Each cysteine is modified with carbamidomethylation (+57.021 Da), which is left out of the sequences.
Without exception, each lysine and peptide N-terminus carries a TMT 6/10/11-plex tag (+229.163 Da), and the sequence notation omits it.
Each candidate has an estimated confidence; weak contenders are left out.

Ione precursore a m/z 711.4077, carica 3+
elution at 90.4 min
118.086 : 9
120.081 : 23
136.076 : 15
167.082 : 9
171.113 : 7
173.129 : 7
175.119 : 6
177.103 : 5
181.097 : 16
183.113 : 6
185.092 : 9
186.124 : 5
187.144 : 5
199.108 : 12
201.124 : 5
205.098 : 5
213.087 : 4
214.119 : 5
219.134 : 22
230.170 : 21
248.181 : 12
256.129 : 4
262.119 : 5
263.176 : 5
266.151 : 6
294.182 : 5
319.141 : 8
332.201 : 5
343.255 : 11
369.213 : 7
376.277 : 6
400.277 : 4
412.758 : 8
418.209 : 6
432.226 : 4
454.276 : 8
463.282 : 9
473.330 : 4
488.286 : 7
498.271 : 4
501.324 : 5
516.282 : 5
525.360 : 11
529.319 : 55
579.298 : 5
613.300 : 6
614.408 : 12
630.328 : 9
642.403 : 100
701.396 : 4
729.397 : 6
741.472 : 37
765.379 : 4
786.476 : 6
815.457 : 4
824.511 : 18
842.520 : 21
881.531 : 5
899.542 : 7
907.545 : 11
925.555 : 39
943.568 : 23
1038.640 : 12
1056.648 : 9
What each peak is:
* 118.086 = y1
* 120.081 = Imm-F
* 171.113 = int. IG
* 177.103 = int. GF-CO
* 181.097 = int. PT-H2O
* 186.124 = int. NV-CO
* 199.108 = int. PT
* 201.124 = y2-H2O
* 205.098 = int. GF
* 214.119 = int. NV
* 219.134 = y2
* 230.170 = whole tag
* 262.119 = int. FN
* 319.141 = int. GFN
* 343.255 = b1
* 369.213 = int. PTIG
* 400.277 = b2
* 418.209 = int. GFNV
* 432.226 = int. IGFN
* 501.324 = a3
* 516.282 = int. PTIGF
* 529.319 = b3
* 614.408 = a4
* 630.328 = int. PTIGFN
* 642.403 = b4
* 741.472 = b5
* 765.379 = y7
* 824.511 = b6-H2O
* 842.520 = b6
* 925.555 = b7-H2O
* 943.568 = b7
* 1038.640 = b8-H2O
* 1056.648 = b8
Shortlist:
1) LGEIVTTIPTIGFNVETV: 99%
PTMs: only the fixed ones
Chemical formula: C95[13C]4H163N20[15N]O30
Calculated mass: 2131.1979 Da
Precursor error: +1.6 ppm
Matched intensity: 72%
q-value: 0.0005
Neutral mass: 2131.201 Da
Order not shown by the fragments: P9-I11, G12-E16

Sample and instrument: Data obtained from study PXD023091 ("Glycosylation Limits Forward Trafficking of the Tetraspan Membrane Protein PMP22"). In terms of species, the sample is from Homo sapiens. Sample conditions: strain: HEK293; material: cell lysate; treatment: anti-myc co-immunoprecipitation (PMP22 bait); extract: anti-myc immunoprecipitate; method: TMT 6-plex, MudPIT LC-MS/MS. enzyme=trypsin. Fragmentation technique: HCD.